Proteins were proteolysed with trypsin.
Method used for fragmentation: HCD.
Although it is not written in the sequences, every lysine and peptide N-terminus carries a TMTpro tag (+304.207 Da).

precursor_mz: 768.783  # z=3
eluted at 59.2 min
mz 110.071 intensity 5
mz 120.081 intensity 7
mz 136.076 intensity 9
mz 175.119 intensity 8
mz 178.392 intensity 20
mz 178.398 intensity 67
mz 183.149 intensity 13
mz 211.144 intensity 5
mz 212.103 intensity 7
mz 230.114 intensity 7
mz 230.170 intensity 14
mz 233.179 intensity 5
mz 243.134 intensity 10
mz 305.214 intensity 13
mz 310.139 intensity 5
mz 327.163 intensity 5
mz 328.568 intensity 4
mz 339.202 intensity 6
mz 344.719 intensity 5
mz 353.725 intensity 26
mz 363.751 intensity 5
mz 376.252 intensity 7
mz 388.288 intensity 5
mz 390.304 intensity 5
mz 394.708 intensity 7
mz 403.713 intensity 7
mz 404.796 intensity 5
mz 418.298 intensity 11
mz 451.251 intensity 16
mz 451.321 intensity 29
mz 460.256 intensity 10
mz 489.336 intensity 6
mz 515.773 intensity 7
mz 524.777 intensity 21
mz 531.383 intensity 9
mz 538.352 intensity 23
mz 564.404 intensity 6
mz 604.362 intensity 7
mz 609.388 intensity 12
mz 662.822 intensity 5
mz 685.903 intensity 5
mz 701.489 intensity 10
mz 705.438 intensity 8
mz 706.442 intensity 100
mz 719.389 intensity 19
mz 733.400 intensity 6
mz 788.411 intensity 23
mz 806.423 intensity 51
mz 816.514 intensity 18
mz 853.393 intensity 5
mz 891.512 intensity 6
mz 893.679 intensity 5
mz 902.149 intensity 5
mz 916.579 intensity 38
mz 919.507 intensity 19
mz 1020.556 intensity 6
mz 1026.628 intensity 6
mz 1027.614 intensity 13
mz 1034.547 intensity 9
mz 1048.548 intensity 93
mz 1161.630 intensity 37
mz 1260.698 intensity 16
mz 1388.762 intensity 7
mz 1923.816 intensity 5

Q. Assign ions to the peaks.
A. 451.321 y1 | 538.352 y2 | 609.388 y3 | 706.442 y4 | 353.725 y4^2 | 916.579 y6 | 376.252 b1 | 489.336 b2 | 604.362 b3 | 719.389 b4 | 806.423 b5 | 919.507 b6 | 1048.548 b7 | 1161.630 b8 | 1260.698 b9 | 1388.762 b10 | 344.719 y4-18^2 | 1026.628 y7-18 | 1027.614 y7-17 | 788.411 b5-18 | 891.512 a6 | 1020.556 a7 | 183.149 int(PL-28) | 211.144 int(PL) | 243.134 int(LE) | 339.202 int(QPL) | 305.214 tag ion

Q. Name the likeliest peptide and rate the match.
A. AIDDSLELVQPLPASK
Probability correct: 0.99

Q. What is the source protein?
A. DUB-associated factor 1 (DUF1, Q99247), residues 645 to 660.

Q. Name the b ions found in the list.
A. b1, b2, b3, b4, b5, b6, b7, b8, b9 and b10.

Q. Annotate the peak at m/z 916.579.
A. At m/z 916.579 the ion is y6, which denotes the last 6 residues (PLPASK), charge 1+.

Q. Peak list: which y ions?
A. y1, y2, y3, y4 and y6.